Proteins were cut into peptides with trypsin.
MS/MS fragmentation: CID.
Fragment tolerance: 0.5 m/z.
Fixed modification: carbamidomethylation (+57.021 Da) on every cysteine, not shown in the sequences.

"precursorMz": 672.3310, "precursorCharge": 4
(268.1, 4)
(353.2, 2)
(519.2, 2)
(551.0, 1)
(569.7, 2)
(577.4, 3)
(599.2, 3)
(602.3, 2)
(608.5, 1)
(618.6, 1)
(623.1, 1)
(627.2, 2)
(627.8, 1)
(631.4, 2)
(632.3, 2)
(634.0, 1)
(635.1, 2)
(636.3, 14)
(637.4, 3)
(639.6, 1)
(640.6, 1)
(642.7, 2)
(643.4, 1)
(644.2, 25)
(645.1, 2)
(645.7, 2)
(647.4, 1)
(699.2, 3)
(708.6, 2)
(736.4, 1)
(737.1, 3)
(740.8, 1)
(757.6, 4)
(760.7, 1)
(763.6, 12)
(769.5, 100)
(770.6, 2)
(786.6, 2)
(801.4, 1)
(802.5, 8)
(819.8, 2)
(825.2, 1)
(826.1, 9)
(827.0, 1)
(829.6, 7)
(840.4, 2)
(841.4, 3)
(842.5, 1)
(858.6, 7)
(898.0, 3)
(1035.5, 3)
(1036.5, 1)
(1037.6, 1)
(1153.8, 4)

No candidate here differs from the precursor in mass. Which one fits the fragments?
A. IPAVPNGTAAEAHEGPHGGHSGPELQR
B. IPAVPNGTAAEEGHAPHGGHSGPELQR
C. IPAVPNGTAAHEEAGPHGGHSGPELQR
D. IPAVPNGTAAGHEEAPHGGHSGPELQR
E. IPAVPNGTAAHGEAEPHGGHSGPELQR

Candidate E. b and y ions matched to peaks: 21 for A, 22 for B, 23 for C, 23 for D and 25 for E.

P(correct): 0.99
Peak labels:
519.2,y10^2+
636.3,y12^2+ +PH
829.6,y16^2+
898.0,y17^2+ +H
1153.8,y23^2+
769.5,y23^3+
802.5,y24^3+ +V
858.6,y26^3+ +PA
644.2,b14^2+
763.6,y23-H2O^3+
631.4,b7-H2O
353.2,a4